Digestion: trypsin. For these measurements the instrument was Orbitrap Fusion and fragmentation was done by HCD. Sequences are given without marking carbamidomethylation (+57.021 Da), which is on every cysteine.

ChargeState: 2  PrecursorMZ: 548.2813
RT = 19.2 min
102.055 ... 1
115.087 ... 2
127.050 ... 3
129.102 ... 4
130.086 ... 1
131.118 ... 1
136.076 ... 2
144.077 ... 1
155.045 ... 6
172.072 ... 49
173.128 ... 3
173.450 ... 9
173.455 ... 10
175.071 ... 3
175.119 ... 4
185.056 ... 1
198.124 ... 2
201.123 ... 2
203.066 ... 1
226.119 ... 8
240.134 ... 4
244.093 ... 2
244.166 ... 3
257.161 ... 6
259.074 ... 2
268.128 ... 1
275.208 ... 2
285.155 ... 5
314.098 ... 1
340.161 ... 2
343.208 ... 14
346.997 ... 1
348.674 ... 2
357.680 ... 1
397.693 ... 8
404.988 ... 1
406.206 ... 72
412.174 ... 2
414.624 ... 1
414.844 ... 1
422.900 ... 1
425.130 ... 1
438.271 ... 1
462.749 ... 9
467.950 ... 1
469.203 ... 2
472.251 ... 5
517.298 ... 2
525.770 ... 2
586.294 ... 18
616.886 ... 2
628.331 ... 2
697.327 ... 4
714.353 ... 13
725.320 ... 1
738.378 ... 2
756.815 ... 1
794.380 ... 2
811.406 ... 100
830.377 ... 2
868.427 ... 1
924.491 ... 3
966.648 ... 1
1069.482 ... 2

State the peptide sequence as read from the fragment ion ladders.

Charge 2+ and m/z 548.2813 put the neutral mass of the precursor at 1094.548 Da.

y ladder from the C-terminus, baseline water + proton = 19.018:
y1 175.119: +156.101 = R
y3 343.208: +168.089 = a gap that may be A + P (this step gives no order)
y4 472.251: +129.043 = E
y5 586.294: +114.043 = N
y6 714.353: +128.059 = Q
y7 811.406: +97.053 = P
y8 924.491: +113.085 = L/I
From the last y ion to the intact peptide (MH+): 171.06 = a gap that may be G + N (this step gives no order)

Reading from the N-terminal end, the b series starts at a proton (1.007):
b2 172.072: +171.065 = a gap that may be G + N (this step gives no order)
b3 285.155: +113.083 = L/I

These singly charged ions give only part of the sequence: [gap 171.065]LPQNE[gap 168.089]R. Read L as L or I.

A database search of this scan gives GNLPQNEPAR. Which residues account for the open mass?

GN accounts for the 171.065 gap (calc. 171.064).
PA accounts for the 168.089 gap (calc. 168.090).
Total: 1094.547 Da calculated, 1094.548 Da from the precursor.

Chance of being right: 99%
Interpreted peaks: 102.055 = immonium E, 144.077 = a2, 155.045 = b2-NH3, 172.072 = b2, 175.119 = y1, 198.124 = int PQ-CO, 226.119 = int PQ, 244.093 = int NE, 257.161 = a3, 268.128 = b3-NH3, 285.155 = b3, 340.161 = int PQN, 343.208 = y3, 348.674 = y6-H2O²⁺, 357.680 = y6²⁺, 397.693 = y7-NH3²⁺, 406.206 = y7²⁺, 462.749 = y8²⁺, 469.203 = int PQNE, 472.251 = y4, 586.294 = y5, 697.327 = y6-NH3, 714.353 = y6, 794.380 = y7-NH3, 811.406 = y7, 924.491 = y8